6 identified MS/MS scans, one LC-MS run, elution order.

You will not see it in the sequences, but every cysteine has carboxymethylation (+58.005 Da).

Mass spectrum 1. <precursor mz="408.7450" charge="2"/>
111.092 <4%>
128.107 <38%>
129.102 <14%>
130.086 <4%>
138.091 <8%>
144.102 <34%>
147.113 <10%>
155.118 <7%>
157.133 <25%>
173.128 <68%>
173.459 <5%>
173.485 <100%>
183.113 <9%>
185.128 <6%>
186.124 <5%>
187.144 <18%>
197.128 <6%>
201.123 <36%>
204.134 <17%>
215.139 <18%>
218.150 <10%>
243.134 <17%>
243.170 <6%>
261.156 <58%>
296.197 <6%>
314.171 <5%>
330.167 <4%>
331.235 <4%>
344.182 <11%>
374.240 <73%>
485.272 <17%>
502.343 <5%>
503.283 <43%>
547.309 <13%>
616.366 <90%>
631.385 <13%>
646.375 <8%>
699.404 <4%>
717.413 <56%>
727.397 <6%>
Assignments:
129.10: y1-H2O
130.09: y1-NH3
147.11: y1
173.13: a2
183.11: b2-H2O
186.12: y2-H2O
187.14: int. TL-CO
197.13: int. TL-H2O
201.12: b2
204.13: y2
215.14: int. TL
243.13: int. LE
261.16: y3
296.20: b3-H2O
344.18: int. TLE
374.24: y4
485.27: y5-H2O
503.28: y5
616.37: y6
699.40: y7-H2O
717.41: y7
Call: VTLELGGK (confidence 0.99)
Modified residues: none
Molecular formula: C36H65N9O12
Precursor neutral mass: 815.475 Da

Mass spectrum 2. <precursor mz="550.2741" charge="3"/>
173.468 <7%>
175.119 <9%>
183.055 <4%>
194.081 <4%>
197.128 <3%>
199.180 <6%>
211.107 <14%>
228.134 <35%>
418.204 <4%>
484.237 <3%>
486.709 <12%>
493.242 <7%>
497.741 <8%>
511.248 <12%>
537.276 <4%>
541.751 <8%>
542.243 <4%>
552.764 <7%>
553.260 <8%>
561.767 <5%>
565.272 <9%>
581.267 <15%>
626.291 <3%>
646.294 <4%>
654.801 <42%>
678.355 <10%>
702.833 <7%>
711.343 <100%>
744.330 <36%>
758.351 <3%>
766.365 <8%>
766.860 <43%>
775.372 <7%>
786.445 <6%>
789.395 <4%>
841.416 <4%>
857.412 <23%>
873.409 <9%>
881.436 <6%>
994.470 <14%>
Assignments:
175.12: y1
211.11: b2-NH3
228.13: b2
418.20: y3
497.74: y7^2
552.76: y8-H2O^2
553.26: y8-NH3^2
561.77: y8^2
581.27: y4
626.29: y9^2
646.29: y10-NH3^2
654.80: y10^2
702.83: y11-NH3^2
711.34: y11^2
744.33: y5
766.37: y12-H2O^2
766.86: y12-NH3^2
775.37: y12^2
857.41: y6
994.47: y7
Call: VQLGEQHLYYQDR (confidence 0.99)
Modified residues: none
Molecular formula: C73H109N21O23
Precursor neutral mass: 1647.800 Da

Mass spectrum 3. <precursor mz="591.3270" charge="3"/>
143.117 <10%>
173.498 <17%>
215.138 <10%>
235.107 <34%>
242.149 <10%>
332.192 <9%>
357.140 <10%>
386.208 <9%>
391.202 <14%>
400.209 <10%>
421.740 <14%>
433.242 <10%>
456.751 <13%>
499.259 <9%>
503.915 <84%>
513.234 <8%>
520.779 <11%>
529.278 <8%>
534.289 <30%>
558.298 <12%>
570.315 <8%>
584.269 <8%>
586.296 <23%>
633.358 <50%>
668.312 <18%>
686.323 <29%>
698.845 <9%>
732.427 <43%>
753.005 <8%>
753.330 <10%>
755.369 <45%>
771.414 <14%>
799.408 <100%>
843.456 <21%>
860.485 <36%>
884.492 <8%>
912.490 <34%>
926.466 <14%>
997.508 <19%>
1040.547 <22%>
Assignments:
242.15: int. IQ
332.19: y3
391.20: b8-H2O^2
400.21: b8^2
421.74: y8-H2O^2
433.24: y4
456.75: b9^2
520.78: b10^2
534.29: y5
570.32: b11^2
633.36: y6
668.31: b7-H2O
686.32: b7
732.43: y7
771.41: a8
799.41: b8
843.46: y8-NH3
860.49: y8
884.49: a9
912.49: b9
1040.55: b10
Call: NRPSSGSLIQVVTTQGK (confidence 0.99)
Modified residues: none
Molecular formula: C74H130N24O26
Precursor neutral mass: 1770.959 Da

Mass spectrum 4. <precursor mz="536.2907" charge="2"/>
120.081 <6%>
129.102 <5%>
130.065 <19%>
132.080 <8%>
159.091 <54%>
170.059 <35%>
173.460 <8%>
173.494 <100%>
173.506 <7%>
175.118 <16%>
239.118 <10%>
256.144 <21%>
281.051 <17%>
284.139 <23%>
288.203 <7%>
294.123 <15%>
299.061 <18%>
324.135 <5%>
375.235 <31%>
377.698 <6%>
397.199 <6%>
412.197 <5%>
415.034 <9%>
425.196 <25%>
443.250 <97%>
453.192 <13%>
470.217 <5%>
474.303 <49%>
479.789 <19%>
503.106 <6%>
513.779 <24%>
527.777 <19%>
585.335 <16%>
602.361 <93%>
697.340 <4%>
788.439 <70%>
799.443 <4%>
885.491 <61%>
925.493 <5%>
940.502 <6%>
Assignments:
159.09: W immonium
175.12: y1
256.14: a2
284.14: b2
288.20: y2
375.24: y3
412.20: int. PWQ
443.25: y7^2
470.22: b3
474.30: y4
527.78: precursor-NH3^2
585.34: y5-NH3
602.36: y5
697.34: b5
788.44: y6
885.49: y7
Call: WPWQVSLR (confidence 0.98)
Modified residues: none
Molecular formula: C52H74N14O11
Precursor neutral mass: 1070.567 Da

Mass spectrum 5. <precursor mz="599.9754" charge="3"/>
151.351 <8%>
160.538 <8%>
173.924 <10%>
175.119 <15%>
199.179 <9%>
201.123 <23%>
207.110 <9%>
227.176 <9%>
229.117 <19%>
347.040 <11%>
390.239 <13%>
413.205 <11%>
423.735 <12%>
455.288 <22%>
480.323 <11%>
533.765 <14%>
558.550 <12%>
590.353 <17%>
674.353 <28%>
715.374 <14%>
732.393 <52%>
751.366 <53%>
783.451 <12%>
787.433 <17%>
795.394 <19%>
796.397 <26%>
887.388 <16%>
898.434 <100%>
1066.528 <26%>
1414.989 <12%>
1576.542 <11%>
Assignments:
199.18: int. LL-CO
201.12: a2
227.18: int. LL
229.12: b2
390.24: y4
455.29: b4
533.77: y10^2
590.35: y6
715.37: b6-NH3
732.39: b6
751.37: y7
898.43: y8
1066.53: y10
Call: VELLYNPAFCSLATAK (confidence 0.90)
Modified residues: only the fixed ones
Molecular formula: C82H128N18O25S
Precursor neutral mass: 1796.904 Da

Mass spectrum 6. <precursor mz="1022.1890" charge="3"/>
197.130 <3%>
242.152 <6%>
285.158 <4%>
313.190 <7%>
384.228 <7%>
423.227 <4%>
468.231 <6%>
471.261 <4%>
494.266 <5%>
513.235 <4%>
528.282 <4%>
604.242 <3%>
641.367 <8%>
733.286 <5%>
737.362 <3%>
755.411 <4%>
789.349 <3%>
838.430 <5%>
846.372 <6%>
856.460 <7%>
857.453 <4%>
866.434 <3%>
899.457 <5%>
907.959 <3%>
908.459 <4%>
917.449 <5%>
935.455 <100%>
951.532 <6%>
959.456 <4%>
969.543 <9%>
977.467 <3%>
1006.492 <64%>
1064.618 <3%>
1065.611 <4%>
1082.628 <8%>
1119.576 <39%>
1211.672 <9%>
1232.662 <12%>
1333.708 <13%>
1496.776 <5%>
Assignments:
242.15: b3
285.16: int. GLN
313.19: b4
384.23: b5
423.23: y3
468.23: y8^2
471.26: b6
494.27: y4
513.24: int. PTNEA
528.28: b7
641.37: b8
755.41: b9
856.46: b10
917.45: y8-H2O
935.46: y8
951.53: b11-H2O
969.54: b11
1006.49: y9
1064.62: b12-H2O
1065.61: b12-NH3
1082.63: b12
1119.58: y10
1211.67: b13
1232.66: y11
1333.71: y12
1496.78: y13
Call: AAVAASGLNTLLEGDGQYTLLAPTNEAFEK (confidence 0.99)
Modified residues: none
Molecular formula: C135H214N34O47
Precursor neutral mass: 3063.545 Da

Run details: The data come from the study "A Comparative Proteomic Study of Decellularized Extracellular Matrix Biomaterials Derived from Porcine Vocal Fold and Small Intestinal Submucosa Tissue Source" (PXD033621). The sample was sourced from Sus scrofa. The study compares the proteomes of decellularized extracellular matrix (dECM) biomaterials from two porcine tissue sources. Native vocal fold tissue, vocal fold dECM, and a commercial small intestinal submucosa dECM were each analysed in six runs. The peptides result from digestion with trypsin. These spectra were measured on Orbitrap Fusion.